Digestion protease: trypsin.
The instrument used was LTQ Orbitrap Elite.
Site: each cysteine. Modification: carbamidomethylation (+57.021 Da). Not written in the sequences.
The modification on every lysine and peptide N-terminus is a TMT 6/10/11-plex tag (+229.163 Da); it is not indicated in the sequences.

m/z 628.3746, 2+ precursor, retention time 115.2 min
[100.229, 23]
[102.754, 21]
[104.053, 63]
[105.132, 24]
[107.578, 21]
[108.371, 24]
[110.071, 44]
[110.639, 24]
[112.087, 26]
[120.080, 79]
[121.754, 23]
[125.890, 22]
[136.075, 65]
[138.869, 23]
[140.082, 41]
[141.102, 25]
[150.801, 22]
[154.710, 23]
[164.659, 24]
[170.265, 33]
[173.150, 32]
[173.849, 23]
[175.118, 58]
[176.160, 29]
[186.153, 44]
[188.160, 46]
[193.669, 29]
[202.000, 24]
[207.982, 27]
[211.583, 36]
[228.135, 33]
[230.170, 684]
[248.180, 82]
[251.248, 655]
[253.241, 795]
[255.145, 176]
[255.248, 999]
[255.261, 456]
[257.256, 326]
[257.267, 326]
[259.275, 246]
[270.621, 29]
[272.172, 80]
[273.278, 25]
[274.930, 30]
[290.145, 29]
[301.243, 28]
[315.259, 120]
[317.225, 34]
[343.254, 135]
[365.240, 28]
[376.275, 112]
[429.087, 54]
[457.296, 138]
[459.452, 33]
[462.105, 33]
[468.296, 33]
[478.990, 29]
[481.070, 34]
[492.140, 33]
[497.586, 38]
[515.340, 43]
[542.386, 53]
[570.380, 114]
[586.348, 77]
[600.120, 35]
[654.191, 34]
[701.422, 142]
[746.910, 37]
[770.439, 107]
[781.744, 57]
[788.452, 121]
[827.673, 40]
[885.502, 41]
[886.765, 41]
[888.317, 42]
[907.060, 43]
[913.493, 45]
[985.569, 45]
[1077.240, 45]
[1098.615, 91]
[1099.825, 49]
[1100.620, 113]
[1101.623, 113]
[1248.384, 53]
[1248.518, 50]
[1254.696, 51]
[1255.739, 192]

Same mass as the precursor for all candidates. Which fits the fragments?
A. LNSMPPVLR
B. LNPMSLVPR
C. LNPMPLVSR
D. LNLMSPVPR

LNLMSPVPR, option D.

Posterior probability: 0.99
What each peak is:
104.053,immonium M
112.087,immonium R-17
175.118,y1
230.170,intact tag
255.145,y2-17
272.172,y2
315.259,a1
343.254,b1
457.296,b2
468.296,y4
542.386,a3
570.380,b3
701.422,b4
770.439,b5-18
788.452,b5
885.502,b6
913.493,y8
1255.739,precursor